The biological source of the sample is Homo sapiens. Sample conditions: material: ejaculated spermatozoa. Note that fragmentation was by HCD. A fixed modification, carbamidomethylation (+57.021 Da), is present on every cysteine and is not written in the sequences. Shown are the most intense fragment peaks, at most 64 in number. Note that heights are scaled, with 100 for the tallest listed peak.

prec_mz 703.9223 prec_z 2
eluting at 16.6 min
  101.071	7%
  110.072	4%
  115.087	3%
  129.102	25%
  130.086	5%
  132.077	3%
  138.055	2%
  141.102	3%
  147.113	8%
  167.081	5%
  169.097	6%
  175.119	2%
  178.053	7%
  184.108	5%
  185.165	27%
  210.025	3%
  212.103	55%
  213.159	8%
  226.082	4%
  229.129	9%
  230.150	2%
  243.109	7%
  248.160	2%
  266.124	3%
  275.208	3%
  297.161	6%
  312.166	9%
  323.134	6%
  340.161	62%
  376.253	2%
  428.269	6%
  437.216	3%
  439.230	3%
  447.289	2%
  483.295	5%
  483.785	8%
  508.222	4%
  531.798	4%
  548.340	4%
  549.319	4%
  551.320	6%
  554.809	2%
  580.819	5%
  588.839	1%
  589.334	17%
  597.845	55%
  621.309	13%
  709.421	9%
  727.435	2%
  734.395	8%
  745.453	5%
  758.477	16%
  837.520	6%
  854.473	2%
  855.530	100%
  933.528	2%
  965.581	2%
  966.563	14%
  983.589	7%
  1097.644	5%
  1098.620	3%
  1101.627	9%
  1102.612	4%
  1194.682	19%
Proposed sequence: VIPNQPPLTATKK
ID confidence: very strong
Modifications: none
Molecular formula: C64H111N17O18
Theoretical neutral mass: 1405.8293 Da
Precursor mass error: +0.5 ppm
Matched intensity: 75%
Backbone bonds with an ion: 10 of 12
Protein: Lipoma-preferred partner (LPP, Q93052)
Order not fixed by the main ion series: V1-I2, P7-L8
Peak assignments: y8 (855.530); int(PNQ) (340.161); int(PN) (212.103); y11^2 (597.845); a2 (185.165); y1-H2O (129.102); y11 (1194.682); y11-NH3^2 (589.334); y7 (758.477); y9-NH3 (966.563); y1 (147.113); y9-NH3^2 (483.785); b2 (213.159); Q immonium (101.071); int(NQ) (243.109); y9 (983.589); y8^2 (428.269); y8-H2O (837.520); int(PN-CO) (184.108); y9-H2O^2 (483.295); y1-NH3 (130.086); y10^2 (549.319); y5 (548.340); int(PNQP) (437.216); y2 (275.208); y9-H2O (965.581); int(TK) (230.150); y4 (447.289); y3 (376.253); y11-H2O^2 (588.839)